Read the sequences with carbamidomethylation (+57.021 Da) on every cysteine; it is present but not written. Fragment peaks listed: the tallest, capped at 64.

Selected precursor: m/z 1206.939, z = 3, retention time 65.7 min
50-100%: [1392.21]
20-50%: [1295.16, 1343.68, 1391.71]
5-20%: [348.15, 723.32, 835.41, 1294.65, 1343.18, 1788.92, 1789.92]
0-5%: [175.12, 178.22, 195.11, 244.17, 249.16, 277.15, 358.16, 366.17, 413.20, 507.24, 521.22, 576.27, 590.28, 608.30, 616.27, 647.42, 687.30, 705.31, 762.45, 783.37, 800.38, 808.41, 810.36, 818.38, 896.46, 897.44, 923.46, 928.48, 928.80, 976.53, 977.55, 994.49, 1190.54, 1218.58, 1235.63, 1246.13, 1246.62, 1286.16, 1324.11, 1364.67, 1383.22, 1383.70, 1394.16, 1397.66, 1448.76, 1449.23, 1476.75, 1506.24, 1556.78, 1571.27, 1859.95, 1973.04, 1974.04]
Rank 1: no peptide assigned
Precursor neutral mass: 3617.795 Da

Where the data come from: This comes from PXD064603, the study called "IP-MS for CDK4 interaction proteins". Origin (species): Homo sapiens. Recorded for this sample: strain: HEK-293T; material: cells; genotype: Flag empty vector; treatment: anti-Flag immunoprecipitation; time: 48 h after transfection; extract: Flag M2-agarose pull-down, SDS-PAGE. The proteins underwent trypsin digestion. Instrument used: Orbitrap Fusion Lumos. Fragmentation used: HCD.